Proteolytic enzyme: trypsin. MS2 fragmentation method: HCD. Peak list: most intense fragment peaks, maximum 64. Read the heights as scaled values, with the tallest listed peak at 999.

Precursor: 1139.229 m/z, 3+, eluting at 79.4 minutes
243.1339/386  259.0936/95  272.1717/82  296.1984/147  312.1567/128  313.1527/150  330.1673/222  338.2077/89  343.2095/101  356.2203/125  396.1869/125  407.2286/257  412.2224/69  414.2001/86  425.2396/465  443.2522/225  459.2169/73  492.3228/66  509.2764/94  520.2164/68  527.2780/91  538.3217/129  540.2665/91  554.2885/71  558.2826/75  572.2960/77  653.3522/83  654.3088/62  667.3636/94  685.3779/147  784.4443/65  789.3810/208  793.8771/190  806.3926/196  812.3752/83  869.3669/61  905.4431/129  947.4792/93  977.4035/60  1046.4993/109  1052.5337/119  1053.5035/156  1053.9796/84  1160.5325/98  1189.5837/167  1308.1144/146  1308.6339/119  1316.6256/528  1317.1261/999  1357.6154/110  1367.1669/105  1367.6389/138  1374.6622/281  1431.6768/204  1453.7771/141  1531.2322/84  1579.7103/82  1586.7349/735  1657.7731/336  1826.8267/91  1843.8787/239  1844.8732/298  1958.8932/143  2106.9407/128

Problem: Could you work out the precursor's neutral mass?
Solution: By the relation M = (m/z − 1.00728) × 3, M is 3414.665 Da.

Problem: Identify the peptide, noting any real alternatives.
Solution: EIISIEVPNTTLFDWAPDGQHFVTC[Carbamidomethyl]TTAPR, confident

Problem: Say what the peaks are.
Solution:
* 1317.1261 = y23++ 13C
* 1586.7349 = y14
* 1316.6256 = y23++
* 425.2396 = b4-H2O
* 243.1339 = b2
* 1657.7731 = y15
* 1844.8732 = y16 13C
* 1374.6622 = y12
* 1843.8787 = y16
* 443.2522 = b4
* 330.1673 = internal-SIE
* 806.3926 = y7
* 793.8771 = y14++
* 1189.5837 = y10
* 313.1527 = internal-PNT
* 685.3779 = b6
* 1308.1144 = y23-NH3++
* 1958.8932 = y17
* 905.4431 = y8
* 538.3217 = b5-H2O
* 312.1567 = internal-SIE-H2O
* 356.2203 = b3
* 1052.5337 = y9
* 1357.6154 = y12-NH3
* 343.2095 = y3
* 1160.5325 = y20++
* 667.3636 = b6-H2O
* 1826.8267 = y16-NH3
* 338.2077 = b3-H2O
* 414.2001 = internal-PNTT
* 272.1717 = y2
* 412.2224 = internal-VPNT
* 784.4443 = b7

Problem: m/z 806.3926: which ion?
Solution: Peak at m/z 806.3926, assigned y7: the last 7 residues (TCTTAPR), charge 1+.

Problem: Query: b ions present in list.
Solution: b2, b3, b4, b6 and b7.

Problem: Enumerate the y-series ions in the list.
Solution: y2, y3, y7, y8, y9, y10, y12, y14, y15, y16, y17, y20 and y23.